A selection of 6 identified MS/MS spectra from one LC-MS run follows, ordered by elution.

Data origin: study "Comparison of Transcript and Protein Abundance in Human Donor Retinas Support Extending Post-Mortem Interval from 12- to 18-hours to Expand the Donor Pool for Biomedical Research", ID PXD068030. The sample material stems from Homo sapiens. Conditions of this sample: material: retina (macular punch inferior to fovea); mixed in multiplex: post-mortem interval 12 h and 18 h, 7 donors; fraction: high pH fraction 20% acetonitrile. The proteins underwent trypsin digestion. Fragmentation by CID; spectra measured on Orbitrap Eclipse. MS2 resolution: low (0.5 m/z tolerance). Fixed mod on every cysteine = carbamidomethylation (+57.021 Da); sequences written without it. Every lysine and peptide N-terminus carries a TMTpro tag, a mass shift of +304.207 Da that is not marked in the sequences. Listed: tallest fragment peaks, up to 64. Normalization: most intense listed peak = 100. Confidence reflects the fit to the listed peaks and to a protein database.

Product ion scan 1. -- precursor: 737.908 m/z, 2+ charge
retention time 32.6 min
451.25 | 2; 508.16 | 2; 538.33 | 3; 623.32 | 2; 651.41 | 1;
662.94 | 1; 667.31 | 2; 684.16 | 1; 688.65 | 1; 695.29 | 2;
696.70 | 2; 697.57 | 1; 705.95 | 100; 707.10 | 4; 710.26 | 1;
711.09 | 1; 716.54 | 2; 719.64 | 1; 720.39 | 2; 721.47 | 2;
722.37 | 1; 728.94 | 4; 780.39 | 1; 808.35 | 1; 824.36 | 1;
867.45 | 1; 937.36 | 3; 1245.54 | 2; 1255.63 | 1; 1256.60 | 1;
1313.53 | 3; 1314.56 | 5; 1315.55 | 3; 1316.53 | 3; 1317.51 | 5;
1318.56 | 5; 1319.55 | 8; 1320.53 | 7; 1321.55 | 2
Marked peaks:
mz,ion
451.25,y1
538.33,y2
808.35,b4
937.36,b5
728.94,parent-H2O^2
Rank 1: EM[Oxidation]NLESK
Chance of being right: 0.90
Could also be: n/a
Bonds covered: 3 of 6
Protein's organism: Homo sapiens
Measured neutral mass: 1473.801 Da

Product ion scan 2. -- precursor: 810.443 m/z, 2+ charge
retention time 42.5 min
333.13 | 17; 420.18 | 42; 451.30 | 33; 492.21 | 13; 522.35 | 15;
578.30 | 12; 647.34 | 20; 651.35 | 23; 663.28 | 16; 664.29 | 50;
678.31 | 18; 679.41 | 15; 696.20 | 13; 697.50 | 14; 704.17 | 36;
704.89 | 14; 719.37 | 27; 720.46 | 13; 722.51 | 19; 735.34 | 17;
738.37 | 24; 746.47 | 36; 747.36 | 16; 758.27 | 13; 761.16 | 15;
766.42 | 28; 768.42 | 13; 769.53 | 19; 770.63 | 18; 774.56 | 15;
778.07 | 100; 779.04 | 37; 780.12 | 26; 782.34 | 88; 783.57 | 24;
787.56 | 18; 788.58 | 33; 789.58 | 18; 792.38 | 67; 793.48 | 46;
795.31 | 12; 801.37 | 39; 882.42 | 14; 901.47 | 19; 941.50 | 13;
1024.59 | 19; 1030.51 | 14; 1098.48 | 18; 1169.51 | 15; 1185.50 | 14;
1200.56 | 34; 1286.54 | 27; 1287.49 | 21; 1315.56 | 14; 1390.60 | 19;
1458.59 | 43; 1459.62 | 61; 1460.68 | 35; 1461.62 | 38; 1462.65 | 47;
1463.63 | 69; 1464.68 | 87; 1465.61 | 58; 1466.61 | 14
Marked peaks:
mz,ion
451.30,y1
522.35,y2
651.35,y3
738.37,y4
901.47,y5
1030.51,y6
1200.56,y8
420.18,b1
719.37,b4
882.42,b5
1098.48,b7
1169.51,b8
941.50,a6
801.37,parent-H2O^2
720.46,b4 isotope
Rank 1: DVAEYSEAK
Chance of being right: 0.90
Could also be: n/a
Bonds covered: 7 of 8
Protein's organism: Homo sapiens
Measured neutral mass: 1618.871 Da

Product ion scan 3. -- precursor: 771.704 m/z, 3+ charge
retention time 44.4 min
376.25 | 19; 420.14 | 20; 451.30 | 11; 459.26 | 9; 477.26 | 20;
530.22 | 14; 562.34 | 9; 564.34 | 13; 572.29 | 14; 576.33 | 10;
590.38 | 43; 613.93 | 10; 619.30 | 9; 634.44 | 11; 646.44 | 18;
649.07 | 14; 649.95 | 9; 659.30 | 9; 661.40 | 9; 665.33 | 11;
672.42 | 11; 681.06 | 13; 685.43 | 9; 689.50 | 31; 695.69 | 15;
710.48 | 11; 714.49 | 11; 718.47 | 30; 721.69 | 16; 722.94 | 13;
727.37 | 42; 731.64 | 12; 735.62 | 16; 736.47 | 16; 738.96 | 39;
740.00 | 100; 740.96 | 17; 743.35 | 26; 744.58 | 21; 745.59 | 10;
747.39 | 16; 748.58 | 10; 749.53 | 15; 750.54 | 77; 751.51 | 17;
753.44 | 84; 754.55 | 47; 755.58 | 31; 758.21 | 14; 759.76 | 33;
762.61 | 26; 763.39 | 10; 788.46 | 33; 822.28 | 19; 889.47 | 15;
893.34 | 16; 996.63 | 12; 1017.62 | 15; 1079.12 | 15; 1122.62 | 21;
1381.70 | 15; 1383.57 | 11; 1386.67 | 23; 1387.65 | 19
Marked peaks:
mz,ion
459.26,y3
530.22,y4
659.30,y5
822.28,y6
893.34,y7
649.07,y10^2
376.25,b1
576.33,b3
689.50,b4
788.46,b5
889.47,b6
1017.62,b7
646.44,b9^2
996.63,b15^2
Rank 1: AAELVTQNCEAYEAHM[Oxidation]R
Chance of being right: 0.99
Could also be: n/a
Bonds covered: 13 of 16
Protein's organism: Homo sapiens
Measured neutral mass: 2312.090 Da

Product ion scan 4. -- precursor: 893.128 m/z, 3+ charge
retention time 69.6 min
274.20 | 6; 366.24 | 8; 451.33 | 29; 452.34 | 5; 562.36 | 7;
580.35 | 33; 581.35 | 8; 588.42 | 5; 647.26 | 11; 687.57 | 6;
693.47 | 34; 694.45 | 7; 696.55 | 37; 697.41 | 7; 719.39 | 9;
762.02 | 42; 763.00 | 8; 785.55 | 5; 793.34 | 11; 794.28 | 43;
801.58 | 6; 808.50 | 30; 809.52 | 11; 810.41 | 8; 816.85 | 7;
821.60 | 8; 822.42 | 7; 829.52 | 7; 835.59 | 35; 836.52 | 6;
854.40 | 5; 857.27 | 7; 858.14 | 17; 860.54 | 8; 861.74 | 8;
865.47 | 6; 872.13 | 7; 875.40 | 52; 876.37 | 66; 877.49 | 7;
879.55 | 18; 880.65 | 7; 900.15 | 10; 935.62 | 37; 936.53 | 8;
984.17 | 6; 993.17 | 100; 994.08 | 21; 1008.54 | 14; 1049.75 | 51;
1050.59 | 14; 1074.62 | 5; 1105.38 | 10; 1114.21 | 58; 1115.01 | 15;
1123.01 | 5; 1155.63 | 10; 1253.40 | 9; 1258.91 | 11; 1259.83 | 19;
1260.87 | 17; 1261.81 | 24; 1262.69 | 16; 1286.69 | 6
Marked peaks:
mz,ion
451.33,y1
580.35,y2
693.47,y3
808.50,y4
879.55,y5
1008.54,y6
1155.63,y7
1286.69,y8
1123.01,y16^2
1074.62,b6
588.42,b7^2
696.55,b9^2
762.02,b10^2
835.59,b11^2
900.15,b12^2
935.62,b13^2
993.17,b14^2
1049.75,b15^2
1114.21,b16^2
562.36,y2-H2O
984.17,b14-H2O^2
452.34,y1 isotope
581.35,y2 isotope
694.45,y3 isotope
809.52,y4 isotope
880.65,y5 isotope
Rank 1: QRDEQLTSEMFEADLEK
Chance of being right: 0.99
Could also be: n/a
Bonds covered: 11 of 16
Protein's organism: Homo sapiens
Measured neutral mass: 2676.362 Da

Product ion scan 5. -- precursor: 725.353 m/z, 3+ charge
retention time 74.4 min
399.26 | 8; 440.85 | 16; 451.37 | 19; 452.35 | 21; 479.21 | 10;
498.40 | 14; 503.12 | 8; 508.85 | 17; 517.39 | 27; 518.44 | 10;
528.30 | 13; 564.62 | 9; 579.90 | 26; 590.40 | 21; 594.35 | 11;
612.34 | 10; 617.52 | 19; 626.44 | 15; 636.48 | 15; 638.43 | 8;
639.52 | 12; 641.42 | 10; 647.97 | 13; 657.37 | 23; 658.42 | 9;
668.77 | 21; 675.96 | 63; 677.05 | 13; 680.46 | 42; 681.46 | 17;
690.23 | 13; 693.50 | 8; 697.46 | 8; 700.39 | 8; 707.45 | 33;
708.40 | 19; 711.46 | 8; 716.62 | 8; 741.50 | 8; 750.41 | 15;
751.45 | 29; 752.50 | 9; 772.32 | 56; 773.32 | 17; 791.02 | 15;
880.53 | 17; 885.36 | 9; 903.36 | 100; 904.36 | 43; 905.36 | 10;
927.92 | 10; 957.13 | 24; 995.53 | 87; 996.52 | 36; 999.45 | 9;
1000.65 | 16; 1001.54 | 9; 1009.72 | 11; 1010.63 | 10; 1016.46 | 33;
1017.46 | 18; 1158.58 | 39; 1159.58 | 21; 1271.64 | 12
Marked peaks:
mz,ion
399.26,y3
528.30,y4
657.37,y5
772.32,y6
903.36,y7
452.35,y7^2
1016.46,y8
508.85,y8^2
590.40,y9^2
647.97,y10^2
517.39,b2
680.46,b3
751.45,b4
880.53,b5
995.53,b6
1158.58,b7
579.90,b7^2
1271.64,b8
636.48,b8^2
957.13,b13^2
1000.65,b14^2
999.45,y8-NH3
750.41,b10-H2O^2
518.44,b2 isotope
658.42,y5 isotope
681.46,b3 isotope
752.50,b4 isotope
773.32,y6 isotope
904.36,y7 isotope
996.52,b6 isotope
1017.46,y8 isotope
1159.58,b7 isotope
Rank 1: LVYAEDYIMDEEHSR
Chance of being right: 0.99
Could also be: n/a
Bonds covered: 13 of 14
Protein's organism: Homo sapiens
Measured neutral mass: 2173.037 Da

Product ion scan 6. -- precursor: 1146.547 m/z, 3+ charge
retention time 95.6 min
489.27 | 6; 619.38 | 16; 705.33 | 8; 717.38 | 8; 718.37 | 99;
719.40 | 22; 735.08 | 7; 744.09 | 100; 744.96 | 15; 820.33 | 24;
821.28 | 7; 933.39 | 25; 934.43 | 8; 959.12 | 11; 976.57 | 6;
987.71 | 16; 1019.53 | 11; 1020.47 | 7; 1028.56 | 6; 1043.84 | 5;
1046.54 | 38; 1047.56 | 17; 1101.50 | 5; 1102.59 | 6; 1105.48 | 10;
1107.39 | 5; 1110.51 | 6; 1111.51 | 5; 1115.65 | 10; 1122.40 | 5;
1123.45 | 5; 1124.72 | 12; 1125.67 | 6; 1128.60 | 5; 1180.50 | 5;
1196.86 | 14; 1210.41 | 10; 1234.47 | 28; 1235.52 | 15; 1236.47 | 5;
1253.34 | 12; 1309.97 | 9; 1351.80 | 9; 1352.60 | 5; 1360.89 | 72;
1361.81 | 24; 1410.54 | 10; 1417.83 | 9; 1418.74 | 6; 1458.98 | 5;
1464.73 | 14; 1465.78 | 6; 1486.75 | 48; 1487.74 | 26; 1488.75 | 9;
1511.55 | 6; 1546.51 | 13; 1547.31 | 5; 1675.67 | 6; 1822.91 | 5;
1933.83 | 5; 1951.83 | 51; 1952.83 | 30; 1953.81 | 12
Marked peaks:
mz,ion
489.27,y5
705.33,y7
820.33,y8
933.39,y9
1046.54,y10
1486.75,y14
744.09,y14^2
959.12,y18^2
987.71,y19^2
1101.50,y21^2
1210.41,y23^2
1360.89,y26^2
1410.54,y27^2
619.38,b3
718.37,b4
1019.53,b7
1464.73,b11
1822.91,b15
1951.83,b16
976.57,b16^2
1196.86,b20^2
1253.34,b21^2
1309.97,b22^2
1417.83,b24^2
1546.51,b27^2
1028.56,y10-H2O
1128.60,y11-NH3
1675.67,b14-H2O
1933.83,b16-H2O
1351.80,y26-H2O^2 or b10
719.40,b4 isotope
821.28,y8 isotope
934.43,y9 isotope
1020.47,b7 isotope
1047.56,y10 isotope
1465.78,b11 isotope
1487.74,y14 isotope
1952.83,b16 isotope
Rank 1: DAQVPGFCGDLGGDEEPPFVLLDTDAAGDR
Chance of being right: 0.90
Could also be: n/a
Bonds covered: 15 of 29
Protein's organism: Homo sapiens
Measured neutral mass: 3436.619 Da